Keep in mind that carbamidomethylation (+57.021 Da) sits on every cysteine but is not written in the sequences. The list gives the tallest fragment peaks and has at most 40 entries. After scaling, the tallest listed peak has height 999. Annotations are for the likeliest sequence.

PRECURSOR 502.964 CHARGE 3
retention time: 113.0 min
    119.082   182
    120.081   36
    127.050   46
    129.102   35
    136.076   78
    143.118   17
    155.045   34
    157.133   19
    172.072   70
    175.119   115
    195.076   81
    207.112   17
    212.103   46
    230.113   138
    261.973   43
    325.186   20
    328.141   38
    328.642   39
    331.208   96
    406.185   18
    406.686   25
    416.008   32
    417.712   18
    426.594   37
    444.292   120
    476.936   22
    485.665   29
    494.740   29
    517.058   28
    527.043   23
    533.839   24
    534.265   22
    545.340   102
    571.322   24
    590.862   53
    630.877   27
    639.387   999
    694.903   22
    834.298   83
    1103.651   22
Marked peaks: y(1) 175.12 | b(2)-H2O 212.10 | b(2) 230.11 | int PNL 325.19 | y(11)+++ 426.59 | y(9)++ 533.84 | y(5) 571.32 | y(10)++ 590.86 | y(11)-NH3++ 630.88 | y(11)++ 639.39 | y(12)-NH3++ 694.90
Best candidate: TQPNLLIRPAVER [very likely, 90%]
PTMs: none; Calculated mass: 1505.8678 Da; Bond coverage: 5 of 12; Observed mass: 1505.870 Da

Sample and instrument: The sample: organism: Synechococcus; treatment: uninfected. The proteins had been digested by trypsin. Instrument = Q Exactive; fragmentation = HCD.